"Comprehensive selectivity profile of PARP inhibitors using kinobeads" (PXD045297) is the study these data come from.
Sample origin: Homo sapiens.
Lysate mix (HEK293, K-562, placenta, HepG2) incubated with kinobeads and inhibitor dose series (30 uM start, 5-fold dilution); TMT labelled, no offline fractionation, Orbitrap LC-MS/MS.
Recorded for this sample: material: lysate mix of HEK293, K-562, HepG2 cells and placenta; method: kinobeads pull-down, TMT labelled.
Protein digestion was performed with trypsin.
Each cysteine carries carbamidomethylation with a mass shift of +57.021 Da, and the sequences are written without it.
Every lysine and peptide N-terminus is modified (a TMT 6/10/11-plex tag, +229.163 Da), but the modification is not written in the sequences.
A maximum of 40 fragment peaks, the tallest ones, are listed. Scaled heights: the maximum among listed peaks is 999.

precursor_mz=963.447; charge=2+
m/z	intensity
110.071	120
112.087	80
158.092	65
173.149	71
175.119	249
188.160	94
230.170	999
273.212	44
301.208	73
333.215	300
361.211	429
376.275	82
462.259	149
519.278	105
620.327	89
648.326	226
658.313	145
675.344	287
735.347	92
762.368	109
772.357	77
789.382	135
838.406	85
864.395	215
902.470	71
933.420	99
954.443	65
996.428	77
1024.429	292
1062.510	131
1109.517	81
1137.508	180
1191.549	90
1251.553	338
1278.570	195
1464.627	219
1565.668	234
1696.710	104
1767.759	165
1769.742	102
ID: MTGESECLNPSTQSR
Confidence: 0.99
Modifications: only the fixed ones; Molecular formula: C73[13C]4H129N22[15N]O30S2; Explained intensity: 83%; Source protein: STE20-like serine/threonine-protein kinase (SLK, Q9H2G2); Neutral mass: 1924.879 Da
Fragment matches:
110.071	120	none
112.087	80	Imm-R-17
158.092	65	y_1-17
173.149	71	none
175.119	249	y_1
188.160	94	none
230.170	999	tag ion
273.212	44	none
301.208	73	none
333.215	300	a_1
361.211	429	b_1
376.275	82	none
462.259	149	b_2
519.278	105	b_3
620.327	89	a_4
648.326	226	b_4
658.313	145	y_6-17
675.344	287	y_6
735.347	92	b_5
762.368	109	none
772.357	77	y_7-17
789.382	135	y_7
838.406	85	none
864.395	215	b_6
902.470	71	y_8
933.420	99	none
954.443	65	parent-18^2+
996.428	77	a_7
1024.429	292	b_7
1062.510	131	y_9
1109.517	81	a_8
1137.508	180	b_8
1191.549	90	y_10
1251.553	338	b_9
1278.570	195	y_11
1464.627	219	y_13
1565.668	234	y_14
1696.710	104	none
1767.759	165	none
1769.742	102	none